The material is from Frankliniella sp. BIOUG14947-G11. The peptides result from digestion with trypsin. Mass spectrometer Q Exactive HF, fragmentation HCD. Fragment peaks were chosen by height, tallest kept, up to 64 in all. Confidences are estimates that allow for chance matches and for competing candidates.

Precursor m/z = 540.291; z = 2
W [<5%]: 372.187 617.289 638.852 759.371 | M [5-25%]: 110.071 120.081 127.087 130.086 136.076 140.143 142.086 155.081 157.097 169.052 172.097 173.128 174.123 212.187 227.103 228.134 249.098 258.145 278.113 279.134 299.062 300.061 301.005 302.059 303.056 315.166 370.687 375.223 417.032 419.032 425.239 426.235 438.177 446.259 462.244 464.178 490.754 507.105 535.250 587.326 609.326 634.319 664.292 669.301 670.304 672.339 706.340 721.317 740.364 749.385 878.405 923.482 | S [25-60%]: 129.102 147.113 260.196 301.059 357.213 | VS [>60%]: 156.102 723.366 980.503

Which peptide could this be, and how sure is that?
VGK(lac)NYADLK
Probability: 90%

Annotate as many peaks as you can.
980.503 (y8), 723.366 (y6), 260.196 (y2), 147.113 (y1), 129.102 (a2), 357.213 (b3), 609.326 (y5), 923.482 (y7), 462.244 (y7++), 258.145 (internal GK(lac)), 375.223 (y3), 446.259 (y4), 130.086 (y1-NH3), 157.097 (b2), 136.076 (imm Y), 315.166 (internal K(lac)N), 464.178 (internal NYAD), 278.113 (internal NY), 634.319 (b5), 490.754 (y8++), 535.250 (internal GK(lac)NY), 706.340 (y6-NH3), 372.187 (internal GK(lac)N), 617.289 (b5-NH3)

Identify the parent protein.
Twitchin-like (LOC127750589, A0A9C6X3T6, Frankliniella occidentalis), residues 176 to 184; it is shared, with other genes numbering 2.